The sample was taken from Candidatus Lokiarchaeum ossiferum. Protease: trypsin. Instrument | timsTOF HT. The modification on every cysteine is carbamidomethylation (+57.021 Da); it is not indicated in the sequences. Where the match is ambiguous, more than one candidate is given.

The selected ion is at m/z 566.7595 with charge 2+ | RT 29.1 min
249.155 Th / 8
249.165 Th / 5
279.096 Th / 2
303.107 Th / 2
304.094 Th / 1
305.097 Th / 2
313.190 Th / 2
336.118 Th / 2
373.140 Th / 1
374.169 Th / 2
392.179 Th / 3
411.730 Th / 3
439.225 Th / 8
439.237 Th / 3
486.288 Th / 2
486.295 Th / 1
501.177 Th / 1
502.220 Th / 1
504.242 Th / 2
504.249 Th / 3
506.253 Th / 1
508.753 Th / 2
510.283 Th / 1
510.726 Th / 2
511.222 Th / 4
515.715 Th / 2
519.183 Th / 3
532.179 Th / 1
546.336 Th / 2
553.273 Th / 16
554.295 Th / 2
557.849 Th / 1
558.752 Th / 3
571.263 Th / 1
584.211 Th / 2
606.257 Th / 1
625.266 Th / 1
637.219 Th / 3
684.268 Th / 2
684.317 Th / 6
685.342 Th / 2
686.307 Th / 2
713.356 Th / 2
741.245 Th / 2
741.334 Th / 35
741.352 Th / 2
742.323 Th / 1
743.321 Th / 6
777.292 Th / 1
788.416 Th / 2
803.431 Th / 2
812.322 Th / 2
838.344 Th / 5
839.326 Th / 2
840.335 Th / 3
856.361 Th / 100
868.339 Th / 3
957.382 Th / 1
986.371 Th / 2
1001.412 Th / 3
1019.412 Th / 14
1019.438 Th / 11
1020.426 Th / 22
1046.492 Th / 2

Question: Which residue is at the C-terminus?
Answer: Arginine (R).

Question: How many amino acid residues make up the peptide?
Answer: Number of residues: 9.

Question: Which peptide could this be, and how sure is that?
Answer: LYDGMNTYR (99%)

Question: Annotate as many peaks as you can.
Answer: 249.16 (a2) | 279.10 (internal YD) | 304.09 (internal DGM) | 336.12 (internal YDG) | 374.17 (b3-H2O) | 392.18 (b3) | 439.23 (y3) | 553.27 (y4) | 684.32 (y5) | 741.33 (y6) | 838.34 (y7-H2O) | 839.33 (y7-NH3) | 856.36 (y7) | 1001.41 (y8-H2O) | 1019.44 (y8)

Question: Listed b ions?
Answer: b3.

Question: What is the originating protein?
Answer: Tetratricopeptide repeat protein (NEF87_004034, A0ABY6HYW2), residues 423 to 431.